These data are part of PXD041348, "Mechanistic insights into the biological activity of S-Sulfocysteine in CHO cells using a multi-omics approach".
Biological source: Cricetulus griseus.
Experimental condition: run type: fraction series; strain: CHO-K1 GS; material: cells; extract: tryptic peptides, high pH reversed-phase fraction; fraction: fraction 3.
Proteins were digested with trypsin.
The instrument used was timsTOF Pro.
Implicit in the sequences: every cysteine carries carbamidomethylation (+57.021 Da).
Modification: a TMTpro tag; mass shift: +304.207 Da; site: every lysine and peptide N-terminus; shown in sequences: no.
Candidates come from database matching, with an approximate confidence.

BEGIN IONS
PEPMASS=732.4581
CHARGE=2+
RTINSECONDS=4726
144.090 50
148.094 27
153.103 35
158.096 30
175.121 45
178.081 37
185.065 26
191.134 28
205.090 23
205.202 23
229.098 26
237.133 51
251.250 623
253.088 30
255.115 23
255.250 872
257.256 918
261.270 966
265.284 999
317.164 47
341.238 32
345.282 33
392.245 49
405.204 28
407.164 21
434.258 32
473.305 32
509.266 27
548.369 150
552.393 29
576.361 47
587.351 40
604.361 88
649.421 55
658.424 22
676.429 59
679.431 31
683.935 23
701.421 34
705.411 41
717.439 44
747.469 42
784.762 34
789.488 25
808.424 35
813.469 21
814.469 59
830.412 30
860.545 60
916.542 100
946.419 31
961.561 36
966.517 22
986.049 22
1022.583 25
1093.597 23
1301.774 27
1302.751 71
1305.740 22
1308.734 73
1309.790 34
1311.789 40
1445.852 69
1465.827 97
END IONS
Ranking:
1) EAVLAQPK - highly likely
Chemical formula: C54[13C]14H116N12[15N]4O18
Calculated monoisotopic mass: 1462.9005 Da
Error: +0.8 ppm
Intensity explained: 9%
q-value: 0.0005
Species: Cricetulus griseus
Neutral mass: 1462.902 Da
Peak annotations:
b1+: 434.258
y2+: 548.369
a3+: 576.361
b3+: 604.361
y3+: 676.429
b4+: 717.439
y4+: 747.469
y5+: 860.545
b6+: 916.542